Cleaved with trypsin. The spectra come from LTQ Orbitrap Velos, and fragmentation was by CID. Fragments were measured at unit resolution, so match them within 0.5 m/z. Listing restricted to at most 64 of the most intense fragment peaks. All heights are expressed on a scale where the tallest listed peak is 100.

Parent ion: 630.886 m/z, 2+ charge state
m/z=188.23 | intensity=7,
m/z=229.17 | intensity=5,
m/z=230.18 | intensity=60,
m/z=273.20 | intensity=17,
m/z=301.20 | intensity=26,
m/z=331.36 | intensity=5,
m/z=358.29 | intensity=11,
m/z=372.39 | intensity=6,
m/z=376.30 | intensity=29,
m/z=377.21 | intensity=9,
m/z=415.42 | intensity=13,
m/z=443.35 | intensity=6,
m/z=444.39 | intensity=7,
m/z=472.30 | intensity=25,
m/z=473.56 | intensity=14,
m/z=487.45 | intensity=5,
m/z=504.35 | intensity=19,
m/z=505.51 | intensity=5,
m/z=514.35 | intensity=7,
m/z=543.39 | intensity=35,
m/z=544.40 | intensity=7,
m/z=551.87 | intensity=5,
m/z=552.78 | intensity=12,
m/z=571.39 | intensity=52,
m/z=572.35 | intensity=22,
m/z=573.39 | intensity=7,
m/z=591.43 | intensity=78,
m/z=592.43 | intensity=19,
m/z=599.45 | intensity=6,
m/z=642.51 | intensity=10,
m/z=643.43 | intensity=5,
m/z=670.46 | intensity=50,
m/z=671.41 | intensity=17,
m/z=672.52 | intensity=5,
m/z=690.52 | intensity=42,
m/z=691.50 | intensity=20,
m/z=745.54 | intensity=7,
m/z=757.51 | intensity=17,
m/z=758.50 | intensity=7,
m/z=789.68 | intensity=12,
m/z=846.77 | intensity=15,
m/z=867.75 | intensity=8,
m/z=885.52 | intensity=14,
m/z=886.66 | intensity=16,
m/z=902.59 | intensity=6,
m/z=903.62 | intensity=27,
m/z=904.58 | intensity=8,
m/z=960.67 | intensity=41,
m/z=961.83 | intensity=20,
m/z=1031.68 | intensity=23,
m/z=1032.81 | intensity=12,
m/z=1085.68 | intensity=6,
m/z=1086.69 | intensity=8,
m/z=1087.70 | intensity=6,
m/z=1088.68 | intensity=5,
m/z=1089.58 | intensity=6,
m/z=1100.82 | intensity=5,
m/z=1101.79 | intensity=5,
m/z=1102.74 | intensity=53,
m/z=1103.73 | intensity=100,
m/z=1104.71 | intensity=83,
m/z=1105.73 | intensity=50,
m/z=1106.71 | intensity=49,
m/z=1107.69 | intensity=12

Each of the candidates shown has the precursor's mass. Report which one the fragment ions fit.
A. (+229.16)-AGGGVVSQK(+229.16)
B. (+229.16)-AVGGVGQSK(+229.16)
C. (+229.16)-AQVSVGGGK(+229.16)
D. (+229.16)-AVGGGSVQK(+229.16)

Select A ((+229.16)-AGGGVVSQK(+229.16)).

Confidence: 99%
Interpreted peaks: a1 273.20, b1 301.20, b2 358.29, y1 376.30, y1 isotope 377.21, b3 415.42, a4 444.39, b4 472.30, y2-NH3 487.45, y2 504.35, y2 isotope 505.51, b5 571.39, b5 isotope 572.35, y3 591.43, y3 isotope 592.43, b6 670.46, b6 isotope 671.41, y4 690.52, y4 isotope 691.50, b7 757.51, b7 isotope 758.50, y5 789.68, b8 885.52, y7-NH3 886.66, y7 903.62, y7 isotope 904.58, y8 960.67, y8 isotope 961.83